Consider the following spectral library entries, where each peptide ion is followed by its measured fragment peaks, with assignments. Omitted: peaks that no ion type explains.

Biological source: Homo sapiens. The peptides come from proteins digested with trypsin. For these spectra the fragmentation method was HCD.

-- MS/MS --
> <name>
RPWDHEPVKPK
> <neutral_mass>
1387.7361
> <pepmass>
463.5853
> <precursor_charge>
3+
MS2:
102.055:28 immonium E
110.071:90 immonium H
112.087:6 immonium R-NH3
129.102:100 y1-H2O
130.086:19 y1-NH3
147.112:19 y1
159.091:7 immonium W
169.133:17 internal PV-CO
197.127:17 internal PV
226.154:17 y2-H2O
228.169:5 internal VK
244.165:41 y2
284.694:17 y5^2
325.221:18 internal PVK
337.660:7 b5-H2O^2
346.665:55 b5^2
354.248:5 y3-H2O
372.260:15 y3
402.181:6 b6-H2O^2
411.186:36 b6^2
457.582:10 prec-H2O^3
459.713:10 b7^2
471.327:6 y4
538.240:8 b4-NH3
555.265:71 b4
568.380:55 y5
674.313:6 b5-H2O
692.322:41 b5
793.367:5 a6
821.364:16 b6
Confidence: 99%

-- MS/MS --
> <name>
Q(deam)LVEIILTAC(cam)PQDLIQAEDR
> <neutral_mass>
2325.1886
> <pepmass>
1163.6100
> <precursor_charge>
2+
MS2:
102.055:2 a1
175.118:10 y1
215.138:6 a2
227.175:2 internal II
229.118:19 internal VE
243.134:2 b2
290.145:10 y2
324.191:28 b3-H2O
328.222:2 internal ILT
341.147:4 internal PQD
342.201:7 b3
419.187:9 y3
453.234:86 b4-H2O
490.223:11 y4
566.318:100 b5-H2O
600.276:2 y5-H2O
618.283:18 y5
679.401:60 b6-H2O
731.364:8 y6
792.485:12 b7-H2O
844.452:11 y7
893.527:6 b8-H2O
959.473:5 y8
1184.590:49 y10
1326.597:2 y11-H2O
1344.617:38 y11
1415.658:22 y12
1516.710:22 y13
1629.796:14 y14
1742.857:2 y15
Confidence: 90%